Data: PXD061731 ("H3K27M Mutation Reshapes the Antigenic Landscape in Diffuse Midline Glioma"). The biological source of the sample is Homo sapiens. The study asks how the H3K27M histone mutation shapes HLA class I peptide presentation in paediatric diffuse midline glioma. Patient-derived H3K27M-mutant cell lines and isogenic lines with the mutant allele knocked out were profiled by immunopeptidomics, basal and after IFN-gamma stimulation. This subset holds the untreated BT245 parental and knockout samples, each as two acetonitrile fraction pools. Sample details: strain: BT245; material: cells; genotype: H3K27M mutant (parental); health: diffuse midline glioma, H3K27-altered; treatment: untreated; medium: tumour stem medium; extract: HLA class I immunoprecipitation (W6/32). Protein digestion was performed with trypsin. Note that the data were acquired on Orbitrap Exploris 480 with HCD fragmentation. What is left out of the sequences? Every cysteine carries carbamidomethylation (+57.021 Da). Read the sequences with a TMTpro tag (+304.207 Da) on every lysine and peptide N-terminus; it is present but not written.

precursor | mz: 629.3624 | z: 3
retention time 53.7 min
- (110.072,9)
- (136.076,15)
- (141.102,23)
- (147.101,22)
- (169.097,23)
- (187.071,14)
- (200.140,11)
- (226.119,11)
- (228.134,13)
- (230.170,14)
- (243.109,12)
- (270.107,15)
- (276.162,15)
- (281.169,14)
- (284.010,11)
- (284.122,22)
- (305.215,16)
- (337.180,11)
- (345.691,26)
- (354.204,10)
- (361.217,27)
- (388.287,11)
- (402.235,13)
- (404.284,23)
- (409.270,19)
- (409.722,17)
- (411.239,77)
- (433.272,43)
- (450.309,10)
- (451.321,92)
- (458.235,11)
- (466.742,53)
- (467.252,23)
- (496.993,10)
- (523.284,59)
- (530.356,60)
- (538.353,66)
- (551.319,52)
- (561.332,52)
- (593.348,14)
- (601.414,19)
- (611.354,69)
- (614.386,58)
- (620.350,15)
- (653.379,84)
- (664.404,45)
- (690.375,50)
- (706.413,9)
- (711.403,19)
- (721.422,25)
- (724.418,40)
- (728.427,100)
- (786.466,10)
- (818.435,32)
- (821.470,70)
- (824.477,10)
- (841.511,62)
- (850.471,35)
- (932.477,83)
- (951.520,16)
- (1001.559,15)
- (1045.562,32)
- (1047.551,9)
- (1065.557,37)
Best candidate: QQEQNIINYK, high
Modifications: only the fixed ones
Elemental formula: C71[13C]14H138N18[15N]4O25
Monoisotopic mass: 1885.0555 Da
Explained intensity: 34%
Bond coverage: 9 of 9
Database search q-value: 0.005
Taxon: Homo sapiens
Observed mass: 1885.065 Da
Fragment ions:
- (110.072,9) unknown
- (136.076,15) immonium Y
- (141.102,23) unknown
- (147.101,22) unknown
- (169.097,23) unknown
- (187.071,14) unknown
- (200.140,11) unknown
- (226.119,11) unknown
- (228.134,13) unknown
- (230.170,14) unknown
- (243.109,12) unknown
- (270.107,15) unknown
- (276.162,15) unknown
- (281.169,14) unknown
- (284.010,11) unknown
- (284.122,22) unknown
- (305.215,16) tag ion
- (337.180,11) unknown
- (345.691,26) unknown
- (354.204,10) unknown
- (361.217,27) unknown
- (388.287,11) unknown
- (402.235,13) unknown
- (404.284,23) unknown
- (409.270,19) unknown
- (409.722,17) unknown
- (411.239,77) unknown
- (433.272,43) b(1)
- (450.309,10) unknown
- (451.321,92) y(1)
- (458.235,11) unknown
- (466.742,53) unknown
- (467.252,23) unknown
- (496.993,10) unknown
- (523.284,59) unknown
- (530.356,60) unknown
- (538.353,66) unknown
- (551.319,52) unknown
- (561.332,52) b(2)
- (593.348,14) unknown
- (601.414,19) unknown
- (611.354,69) unknown
- (614.386,58) y(2)
- (620.350,15) unknown
- (653.379,84) unknown
- (664.404,45) unknown
- (690.375,50) b(3)
- (706.413,9) unknown
- (711.403,19) y(3)-NH3
- (721.422,25) unknown
- (724.418,40) unknown
- (728.427,100) y(3)
- (786.466,10) unknown
- (818.435,32) b(4)
- (821.470,70) unknown
- (824.477,10) y(4)-NH3
- (841.511,62) y(4)
- (850.471,35) unknown
- (932.477,83) b(5)
- (951.520,16) unknown
- (1001.559,15) unknown
- (1045.562,32) b(6)
- (1047.551,9) unknown
- (1065.557,37) unknown